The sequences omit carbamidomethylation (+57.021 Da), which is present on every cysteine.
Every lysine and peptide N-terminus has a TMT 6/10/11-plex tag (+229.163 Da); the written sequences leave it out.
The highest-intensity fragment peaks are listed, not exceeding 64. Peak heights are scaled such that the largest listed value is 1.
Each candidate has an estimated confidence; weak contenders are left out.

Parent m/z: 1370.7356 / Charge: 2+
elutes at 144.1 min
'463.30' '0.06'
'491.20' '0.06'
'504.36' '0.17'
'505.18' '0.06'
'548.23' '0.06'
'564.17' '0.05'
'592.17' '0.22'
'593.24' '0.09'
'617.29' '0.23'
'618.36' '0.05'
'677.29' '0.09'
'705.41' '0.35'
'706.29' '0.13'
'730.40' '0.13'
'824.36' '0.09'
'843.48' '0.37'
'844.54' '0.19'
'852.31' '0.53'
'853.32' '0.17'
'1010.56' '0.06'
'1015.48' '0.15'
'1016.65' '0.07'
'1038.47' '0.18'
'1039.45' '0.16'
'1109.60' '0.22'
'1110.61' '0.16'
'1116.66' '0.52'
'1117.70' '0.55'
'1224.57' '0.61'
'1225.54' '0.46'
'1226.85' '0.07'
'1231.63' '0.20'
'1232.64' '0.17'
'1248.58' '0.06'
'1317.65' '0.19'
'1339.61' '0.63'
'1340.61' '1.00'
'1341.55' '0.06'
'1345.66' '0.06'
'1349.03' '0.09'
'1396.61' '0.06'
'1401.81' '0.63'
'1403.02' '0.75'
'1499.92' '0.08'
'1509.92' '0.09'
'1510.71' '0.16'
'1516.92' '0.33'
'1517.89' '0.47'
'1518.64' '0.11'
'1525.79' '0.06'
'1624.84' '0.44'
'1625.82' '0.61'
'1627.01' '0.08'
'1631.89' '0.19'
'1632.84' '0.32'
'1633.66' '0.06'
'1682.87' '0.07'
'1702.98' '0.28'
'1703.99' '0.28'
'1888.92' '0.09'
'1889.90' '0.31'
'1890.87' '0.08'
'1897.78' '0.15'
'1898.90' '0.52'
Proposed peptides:
#1 GGFTIFWADDGLDTGDLLLQK - confident
Modified residues: only the fixed ones; Elemental formula: C121[13C]8H196N26[15N]2O37; Mass error: +1.5 ppm; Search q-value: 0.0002; Observed mass: 2739.457 Da; Order taken from the database: G1-F3, G15-D16, Q20-K21
Fragment ions:
463.30,a(3)
491.20,b(3)
504.36,y(2)
505.18,y(2) M+1
564.17,a(4)
592.17,b(4)
593.24,b(4) M+1
617.29,y(3)
618.36,y(3) M+1
677.29,a(5)
705.41,b(5)
706.29,b(5) M+1
730.40,y(4)
824.36,a(6)
843.48,y(5)
844.54,y(5) M+1
852.31,b(6)
853.32,b(6) M+1
1010.56,a(7)
1015.48,y(7)
1016.65,y(7) M+1
1038.47,b(7)
1109.60,b(8)
1110.61,b(8) M+1
1116.66,y(8)
1224.57,b(9)
1225.54,b(9) M+1
1231.63,y(9)
1232.64,y(9) M+1
1339.61,b(10)
1396.61,b(11)
1401.81,y(11)
1499.92,y(12)-NH3
1509.92,b(12)
1516.92,y(12)
1624.84,b(13)
1631.89,y(13)
1702.98,y(14)
1703.99,y(14) M+1
1888.92,y(15)
1897.78,b(16)

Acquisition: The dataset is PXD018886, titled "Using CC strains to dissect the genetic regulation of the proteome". Biological source: Mus musculus. Sample details: material: liver; strain: Collaborative Cross inbred strains (mixed); mixed: 10 Collaborative Cross mice of both sexes plus pooled reference channel. Peptides were produced with trypsin as the protease. Instrument: Orbitrap Fusion Lumos, CID. MS2 resolution: low (0.5 m/z tolerance).